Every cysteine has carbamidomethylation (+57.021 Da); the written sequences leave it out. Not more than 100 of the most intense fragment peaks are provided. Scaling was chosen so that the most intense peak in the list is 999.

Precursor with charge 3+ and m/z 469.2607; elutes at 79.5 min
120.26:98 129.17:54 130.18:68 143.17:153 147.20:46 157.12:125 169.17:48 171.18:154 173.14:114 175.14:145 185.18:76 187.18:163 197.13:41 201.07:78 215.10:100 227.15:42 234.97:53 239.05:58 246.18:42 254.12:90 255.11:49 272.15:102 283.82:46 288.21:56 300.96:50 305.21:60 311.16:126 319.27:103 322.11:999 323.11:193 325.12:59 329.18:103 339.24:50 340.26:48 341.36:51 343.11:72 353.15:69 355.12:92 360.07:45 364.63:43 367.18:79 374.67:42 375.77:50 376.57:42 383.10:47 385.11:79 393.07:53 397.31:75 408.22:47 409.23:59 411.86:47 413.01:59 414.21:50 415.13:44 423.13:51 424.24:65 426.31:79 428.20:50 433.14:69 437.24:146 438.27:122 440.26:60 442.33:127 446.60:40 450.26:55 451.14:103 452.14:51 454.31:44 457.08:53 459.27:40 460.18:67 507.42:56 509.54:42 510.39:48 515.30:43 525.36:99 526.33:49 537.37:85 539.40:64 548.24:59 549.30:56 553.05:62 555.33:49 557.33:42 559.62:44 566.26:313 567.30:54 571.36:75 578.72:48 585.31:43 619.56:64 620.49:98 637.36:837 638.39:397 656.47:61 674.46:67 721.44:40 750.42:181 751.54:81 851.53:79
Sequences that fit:
* VALTGLTIAEDFR (prob. 98%)
PTMs: none
Calculated mass: 1404.7613 Da
Source protein: ATP synthase subunit beta (atpD, A0A1S1P256)
Residues: 242-254
Organism: Methylorubrum extorquens
Observed mass: 1404.760 Da
What each peak is: {"Imm-F": 120.26, "a2": 143.17, "y1-H2O": 157.12, "b2": 171.18, "y1": 175.14, "y5++": 319.27, "y2": 322.11, "b7++": 329.18, "b5-H2O": 424.24, "y3": 437.24, "b5": 442.33, "b6-H2O": 537.37, "y4-H2O": 548.24, "b6": 555.33, "y4": 566.26, "y4 isotope": 567.30, "y5": 637.36, "y5 isotope": 638.39, "b7": 656.47, "y6": 750.42, "y7": 851.53}

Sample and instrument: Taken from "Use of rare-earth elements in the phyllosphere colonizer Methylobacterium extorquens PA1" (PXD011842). The sample was prepared from Methylorubrum extorquens PA1. Experimental condition: strain: PA1; material: bacterial cells. For digestion, trypsin was used. The fragmentation method was HCD, and the measurements were made on Orbitrap Fusion. Fragment masses are of low resolution, good to about 0.5 m/z.